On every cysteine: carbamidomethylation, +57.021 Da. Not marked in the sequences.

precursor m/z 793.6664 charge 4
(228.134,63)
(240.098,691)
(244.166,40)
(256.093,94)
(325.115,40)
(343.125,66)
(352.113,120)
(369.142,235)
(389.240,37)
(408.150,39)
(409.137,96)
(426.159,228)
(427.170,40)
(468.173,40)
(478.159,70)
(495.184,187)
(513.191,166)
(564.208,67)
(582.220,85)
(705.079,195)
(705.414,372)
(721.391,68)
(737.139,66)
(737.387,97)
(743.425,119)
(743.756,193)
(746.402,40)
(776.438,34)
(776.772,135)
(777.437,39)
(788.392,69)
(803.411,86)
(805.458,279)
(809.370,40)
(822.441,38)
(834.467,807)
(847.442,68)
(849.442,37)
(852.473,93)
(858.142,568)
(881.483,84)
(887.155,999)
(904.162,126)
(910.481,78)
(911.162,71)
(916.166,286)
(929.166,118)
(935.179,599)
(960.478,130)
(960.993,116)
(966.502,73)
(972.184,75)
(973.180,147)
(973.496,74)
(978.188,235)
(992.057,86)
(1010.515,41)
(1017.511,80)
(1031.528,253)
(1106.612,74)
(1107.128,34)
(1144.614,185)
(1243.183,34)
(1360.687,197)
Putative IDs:
#1 [Gln->pyro-Glu]-QQEGSSASSVDLGQMFINNRRGKPLILSR - 0.90
Mods: cyclisation to pyroglutamate on the N-terminus
Molecular formula: C134H223N43O44S
Mass error: +3.5 ppm
Measured neutral mass: 3170.636 Da
Stretches of unproven order: Q1-Q2, L12-R29
Ions assigned: 887.155: y24^3 | 834.467: y22^3 | 240.098: b2 | 935.179: y26^3 | 858.142: y23^3 | 705.414: y18^3 M+1 | 916.166: y25^3 | 805.458: y21^3 | 978.188: y27^3 | 369.142: b3 | 426.159: b4 | 705.079: y18^3 | 743.756: y19^3 M+1 | 495.184: b5-18 | 513.191: b5 | 352.113: b3-17 | 743.425: y19^3 | 409.137: b4-17 | 992.057: y17-17^2 | 582.220: b6-18 | 228.134: int. IN | 408.150: b4-18 | 776.438: y20^3

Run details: The sample under study is from Homo sapiens. The sample: strain: U2OS; treatment: untreated; time: 0 h; extract: His10-SUMO-2 conjugate purification (denaturing). The peptides come from proteins digested with trypsin. Peptide fragmentation: HCD.